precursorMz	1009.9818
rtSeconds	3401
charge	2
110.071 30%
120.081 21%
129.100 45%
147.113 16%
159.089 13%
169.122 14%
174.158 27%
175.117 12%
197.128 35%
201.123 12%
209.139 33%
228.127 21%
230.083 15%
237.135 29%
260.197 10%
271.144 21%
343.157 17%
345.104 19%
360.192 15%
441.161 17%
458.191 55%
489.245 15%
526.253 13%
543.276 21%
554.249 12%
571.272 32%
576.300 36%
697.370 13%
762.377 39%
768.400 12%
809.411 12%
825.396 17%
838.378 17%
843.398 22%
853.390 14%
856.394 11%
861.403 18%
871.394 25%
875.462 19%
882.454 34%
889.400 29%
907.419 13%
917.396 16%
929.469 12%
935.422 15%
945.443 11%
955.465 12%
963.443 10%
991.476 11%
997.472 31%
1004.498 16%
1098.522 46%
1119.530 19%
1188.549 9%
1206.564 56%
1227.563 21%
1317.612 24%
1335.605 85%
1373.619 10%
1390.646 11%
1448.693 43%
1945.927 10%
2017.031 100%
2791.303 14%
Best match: LNDDLIESDELWSNDLK (confident)
Mods: none
Mass error: +0.5 ppm
Bonds covered: 12 of 16
Fragment ions: 129.10 (y1-18), 147.11 (y1), 260.20 (y2), 343.16 (b3), 345.10 (int. NDD), 441.16 (b4-17), 458.19 (b4), 543.28 (a5), 554.25 (b5-17), 571.27 (b5), 576.30 (y5), 762.38 (y6), 875.46 (y7), 1004.50 (y8), 1119.53 (y9), 1188.55 (y10-18), 1206.56 (y10), 1335.61 (y11), 1448.69 (y12)

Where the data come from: The proteins had been digested by trypsin.